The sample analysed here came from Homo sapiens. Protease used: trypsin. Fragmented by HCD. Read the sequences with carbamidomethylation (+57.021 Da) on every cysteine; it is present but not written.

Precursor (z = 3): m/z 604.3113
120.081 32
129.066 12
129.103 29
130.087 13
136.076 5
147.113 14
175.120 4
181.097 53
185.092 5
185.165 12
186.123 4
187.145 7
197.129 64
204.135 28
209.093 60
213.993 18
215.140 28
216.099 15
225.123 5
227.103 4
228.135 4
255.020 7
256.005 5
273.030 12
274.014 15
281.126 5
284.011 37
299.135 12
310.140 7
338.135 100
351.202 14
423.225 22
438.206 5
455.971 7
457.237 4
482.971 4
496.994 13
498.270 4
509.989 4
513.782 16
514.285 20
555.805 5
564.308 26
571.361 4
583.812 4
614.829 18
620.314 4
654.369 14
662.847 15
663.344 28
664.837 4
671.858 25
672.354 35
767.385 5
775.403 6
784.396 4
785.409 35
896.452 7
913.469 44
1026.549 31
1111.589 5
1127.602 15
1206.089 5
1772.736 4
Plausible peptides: {"EPEINTTLQMRFFGK": "firm"}
Modifications: none
Chemical formula: C81H127N21O24S
Monoisotopic mass: 1809.9084 Da
Matched intensity: 71%
Cleavages seen: 12 of 14
Protein: Calcium uptake protein 2, mitochondrial (MICU2, Q8IYU8)
Position in protein: 227-241
Neutral mass: 1809.912 Da
Order not fixed by the main ion series: E1-P2, E3-I4
Marked peaks:
120.081 32 imm(F)
129.066 12 unknown
129.103 29 y1-H2O
130.087 13 y1-NH3
136.076 5 unknown
147.113 14 y1
175.120 4 unknown
181.097 53 unknown
185.092 5 unknown
185.165 12 unknown
186.123 4 y2-H2O
187.145 7 internal TL-CO
197.129 64 internal TL-H2O
204.135 28 y2
209.093 60 b2-H2O
213.993 18 unknown
215.140 28 internal TL
216.099 15 internal NT
225.123 5 unknown
227.103 4 b2
228.135 4 internal IN
255.020 7 unknown
256.005 5 unknown
273.030 12 unknown
274.014 15 unknown
281.126 5 unknown
284.011 37 unknown
299.135 12 unknown
310.140 7 unknown
338.135 100 b3-H2O
351.202 14 y3
423.225 22 unknown
438.206 5 unknown
455.971 7 unknown
457.237 4 y7^2
482.971 4 unknown
496.994 13 unknown
498.270 4 y4
509.989 4 unknown
513.782 16 y8^2
514.285 20 y8^2+i
555.805 5 unknown
564.308 26 y9^2
571.361 4 unknown
583.812 4 unknown
614.829 18 y10^2
620.314 4 unknown
654.369 14 y5
662.847 15 y11-H2O^2
663.344 28 y11-NH3^2
664.837 4 unknown
671.858 25 y11^2
672.354 35 y11^2+i
767.385 5 unknown
775.403 6 unknown
784.396 4 y13-NH3^2
785.409 35 y6
896.452 7 y7-NH3
913.469 44 y7
1026.549 31 y8
1111.589 5 unknown
1127.602 15 y9
1206.089 5 unknown
1772.736 4 unknown